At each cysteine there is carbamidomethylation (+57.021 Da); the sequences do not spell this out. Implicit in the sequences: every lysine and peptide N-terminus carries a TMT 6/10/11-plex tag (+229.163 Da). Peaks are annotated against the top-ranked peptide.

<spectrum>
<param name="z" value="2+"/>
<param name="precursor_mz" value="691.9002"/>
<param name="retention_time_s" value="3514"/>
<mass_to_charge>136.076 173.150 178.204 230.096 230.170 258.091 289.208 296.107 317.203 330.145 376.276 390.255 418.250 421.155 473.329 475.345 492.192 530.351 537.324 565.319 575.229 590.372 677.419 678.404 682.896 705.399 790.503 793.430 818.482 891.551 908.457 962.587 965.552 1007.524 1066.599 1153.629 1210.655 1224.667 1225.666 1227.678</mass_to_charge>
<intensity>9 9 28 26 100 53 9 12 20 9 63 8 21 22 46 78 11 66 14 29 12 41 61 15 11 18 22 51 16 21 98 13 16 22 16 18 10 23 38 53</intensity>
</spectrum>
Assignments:
376.28 → y(1)
475.35 → y(2)
590.37 → y(3)
705.40 → y(4)
818.48 → y(5)
965.55 → y(6)
1066.60 → y(7)
317.20 → b(1)
418.25 → b(2)
565.32 → b(3)
678.40 → b(4)
793.43 → b(5)
908.46 → b(6)
1007.52 → b(7)
289.21 → a(1)
390.26 → a(2)
537.32 → a(3)
682.90 → p-H2O++
230.17 → tag ion
Call: STFLDDVK, very high
Chemical formula: C57[13C]8H105N11[15N]2O19 | Bonds covered: 7 of 7 | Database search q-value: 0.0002 | Source protein: Complement component C9 (C9, P06683) | Location: 315-322 | Neutral mass: 1381.786 Da | Residues whose order the peaks leave open: none

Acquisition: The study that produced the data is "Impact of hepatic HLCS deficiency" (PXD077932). Sample source (organism): Mus musculus. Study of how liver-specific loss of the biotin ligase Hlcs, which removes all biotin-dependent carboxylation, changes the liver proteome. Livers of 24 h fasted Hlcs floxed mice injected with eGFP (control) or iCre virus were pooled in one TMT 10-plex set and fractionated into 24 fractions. The sample: run type: fraction series; material: liver; genotype: Hlcs floxed; time: 24 h fasted; tmt mix: eGFP-injected control and iCre-injected Hlcs liver knockout; fraction: 5. enzyme=trypsin. How were the spectra acquired? On Orbitrap Fusion Lumos, using HCD.